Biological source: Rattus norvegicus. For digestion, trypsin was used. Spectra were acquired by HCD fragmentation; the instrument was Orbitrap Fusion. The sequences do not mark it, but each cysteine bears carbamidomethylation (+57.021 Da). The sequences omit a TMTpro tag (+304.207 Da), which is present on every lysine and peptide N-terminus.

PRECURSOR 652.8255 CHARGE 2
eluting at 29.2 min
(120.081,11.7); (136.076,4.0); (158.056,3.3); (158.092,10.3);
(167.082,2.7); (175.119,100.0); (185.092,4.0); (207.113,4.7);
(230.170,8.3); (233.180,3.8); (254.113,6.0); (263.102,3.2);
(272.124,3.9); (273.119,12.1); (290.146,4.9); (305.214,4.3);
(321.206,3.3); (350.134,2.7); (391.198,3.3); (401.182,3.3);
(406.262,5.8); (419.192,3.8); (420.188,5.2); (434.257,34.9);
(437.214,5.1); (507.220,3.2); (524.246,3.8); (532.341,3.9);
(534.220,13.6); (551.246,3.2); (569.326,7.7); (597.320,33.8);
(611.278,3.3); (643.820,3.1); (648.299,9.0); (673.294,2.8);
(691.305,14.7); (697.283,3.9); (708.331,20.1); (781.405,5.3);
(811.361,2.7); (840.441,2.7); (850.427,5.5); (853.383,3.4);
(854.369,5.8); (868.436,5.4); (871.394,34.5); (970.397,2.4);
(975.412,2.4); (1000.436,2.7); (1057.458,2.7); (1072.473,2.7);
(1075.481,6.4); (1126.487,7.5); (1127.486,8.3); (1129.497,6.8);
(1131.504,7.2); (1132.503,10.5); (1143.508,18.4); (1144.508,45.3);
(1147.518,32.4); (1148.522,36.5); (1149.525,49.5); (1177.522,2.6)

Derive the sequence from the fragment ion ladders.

Given a precursor m/z of 652.8255 and a charge of 2+, the neutral mass equals 1303.636 Da.

y series, reading in from the C-terminus, initial value water plus a proton (19.018):
y1 175.119: +156.101 = R
y2 290.146: +115.027 = D
y3 437.214: +147.068 = F
y4 524.246: +87.032 = S
y5 611.278: +87.032 = S
y6 708.331: +97.053 = P
y7 871.394: +163.063 = Y
Spacing between the final y ion and MH+: 433.25 = E with the terminal +304.21

In the b series, reading runs from the N-terminus and begins at a proton (1.007):
b1 434.257: +433.250 = E with the terminal +304.21
b2 597.320: +163.063 = Y
b4 781.405: +184.085 = a gap consistent with P + S
b5 868.436: +87.031 = S
Going from the last b ion to the whole peptide (MH+ minus water): 418.20 = a gap that this step does not resolve

The match is the peptide EYPSSFDR. Its calculated mass is 1303.637 Da.

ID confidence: confident
Ion assignments: 175.119: y1, 434.257: b1, 871.394: y7, 597.320: b2, 708.331: y6, 691.305: y6-NH3, 534.220: internal-PSSFD, 273.119: y2-NH3, 120.081: imm(F), 158.092: y1-NH3, 569.326: a2, 254.113: y4-NH3++, 406.262: a1, 854.369: y7-NH3, 850.427: b5-H2O, 868.436: b5, 781.405: b4, 420.188: y3-NH3, 437.214: y3, 290.146: y2, 305.214: intact tag, 185.092: internal-PS, 136.076: imm(Y), 272.124: internal-PSS, 419.192: internal-PSSF, 524.246: y4, 853.383: y7-H2O, 611.278: y5, 507.220: y4-NH3, 263.102: internal-FD, 643.820: precursor-H2O++, 350.134: internal-SFD, 167.082: internal-PS-H2O, 840.441: a5